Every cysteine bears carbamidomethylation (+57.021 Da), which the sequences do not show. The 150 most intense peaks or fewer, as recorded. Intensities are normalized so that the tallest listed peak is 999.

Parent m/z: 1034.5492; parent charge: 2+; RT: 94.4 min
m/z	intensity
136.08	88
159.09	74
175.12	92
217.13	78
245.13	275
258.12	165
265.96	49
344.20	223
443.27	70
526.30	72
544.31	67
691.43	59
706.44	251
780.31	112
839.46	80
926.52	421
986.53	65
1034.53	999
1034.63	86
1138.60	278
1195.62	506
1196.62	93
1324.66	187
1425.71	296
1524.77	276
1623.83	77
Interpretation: SLPFVVTEGPDGYPLIHAR
Chance of being right: 99%
Also possible: none in contention
Chemical formula: C96H146N24O27; Calculated monoisotopic mass: 2067.0789 Da; Precursor error: +2.4 ppm; Explained intensity: 66%; Protein match: 97 kDa heat shock protein (KK1_031484, A0A151RWH6); Protein positions: 86-104; Organism: Cajanus cajan; Neutral mass: 2067.084 Da
Peak labels: 136.08 imm Y, 175.12 y1, 217.13 internal-PF-CO, 245.13 internal-PF, 344.20 internal-PFV, 443.27 internal-PFVV, 526.30 b5-H2O, 544.31 b5, 706.44 y6, 926.52 y8, 1138.60 y10, 1195.62 y11, 1196.62 y11 M+1, 1324.66 y12, 1425.71 y13, 1524.77 y14, 1623.83 y15

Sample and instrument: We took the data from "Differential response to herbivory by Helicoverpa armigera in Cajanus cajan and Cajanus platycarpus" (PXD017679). The sample was obtained from Cajanus cajan. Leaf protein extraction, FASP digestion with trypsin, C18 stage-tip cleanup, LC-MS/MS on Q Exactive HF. Sample details: material: leaf. The protease here was trypsin. The mass spectrometer was Q Exactive HF.